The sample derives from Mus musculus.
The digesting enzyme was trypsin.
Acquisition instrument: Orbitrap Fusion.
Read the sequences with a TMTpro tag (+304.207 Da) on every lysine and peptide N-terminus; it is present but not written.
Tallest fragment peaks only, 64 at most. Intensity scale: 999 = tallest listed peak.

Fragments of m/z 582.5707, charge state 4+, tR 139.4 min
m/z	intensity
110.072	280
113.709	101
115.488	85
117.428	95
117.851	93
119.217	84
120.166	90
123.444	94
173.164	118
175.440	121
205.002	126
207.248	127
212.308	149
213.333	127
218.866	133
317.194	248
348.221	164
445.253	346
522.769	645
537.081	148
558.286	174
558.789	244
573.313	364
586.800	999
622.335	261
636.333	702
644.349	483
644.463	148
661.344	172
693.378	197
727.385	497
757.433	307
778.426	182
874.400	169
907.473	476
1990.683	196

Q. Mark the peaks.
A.
110.072	imm H
317.194	y(3)
445.253	y(4)
522.769	b(7) 2+
558.286	b(8) 2+
573.313	y(5)
586.800	b(9) 2+
622.335	y(18) 3+
636.333	b(10) 2+
644.349	y(6)
727.385	b(12)-H2O 2+
757.433	y(7)
778.426	b(5)
907.473	b(6)

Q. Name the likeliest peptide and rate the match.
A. GTLSDEHAGVISVLAQQAAR
How sure: firm, 99%